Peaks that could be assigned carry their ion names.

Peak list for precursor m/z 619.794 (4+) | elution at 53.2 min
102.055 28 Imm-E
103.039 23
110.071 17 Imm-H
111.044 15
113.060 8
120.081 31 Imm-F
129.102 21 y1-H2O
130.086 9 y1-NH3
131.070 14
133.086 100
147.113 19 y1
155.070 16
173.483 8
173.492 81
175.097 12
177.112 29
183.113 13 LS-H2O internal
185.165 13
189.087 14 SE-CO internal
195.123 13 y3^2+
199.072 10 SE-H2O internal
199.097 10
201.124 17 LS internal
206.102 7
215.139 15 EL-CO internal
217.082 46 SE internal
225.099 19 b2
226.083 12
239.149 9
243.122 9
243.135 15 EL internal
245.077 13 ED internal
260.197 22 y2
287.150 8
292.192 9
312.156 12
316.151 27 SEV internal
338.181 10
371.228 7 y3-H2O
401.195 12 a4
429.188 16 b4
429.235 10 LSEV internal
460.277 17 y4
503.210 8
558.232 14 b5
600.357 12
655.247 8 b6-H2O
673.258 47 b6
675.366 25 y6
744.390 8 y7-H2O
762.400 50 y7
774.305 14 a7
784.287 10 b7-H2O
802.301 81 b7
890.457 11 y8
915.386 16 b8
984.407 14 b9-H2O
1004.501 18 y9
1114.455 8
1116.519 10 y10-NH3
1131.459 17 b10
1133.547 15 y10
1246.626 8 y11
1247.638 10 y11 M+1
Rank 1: HSGFEDELSEVLENQSSQAELK - very strong, 99%
Modifications: none
Chemical formula: C104H162N28O42
Monoisotopic mass: 2475.1401 Da
Intensity explained: 65%
Cleavages seen: 17 of 21
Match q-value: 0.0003
Species: Homo sapiens

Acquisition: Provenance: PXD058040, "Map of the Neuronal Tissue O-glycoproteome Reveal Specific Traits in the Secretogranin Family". The biological material was derived from Homo sapiens. Sample details: strain: SH-SY5Y; material: conditioned culture medium (secretome); genotype: wild type; medium: serum-free RPMI. The digestion used trypsin. Peptides were fragmented with HCD and the spectra were recorded on Orbitrap Fusion.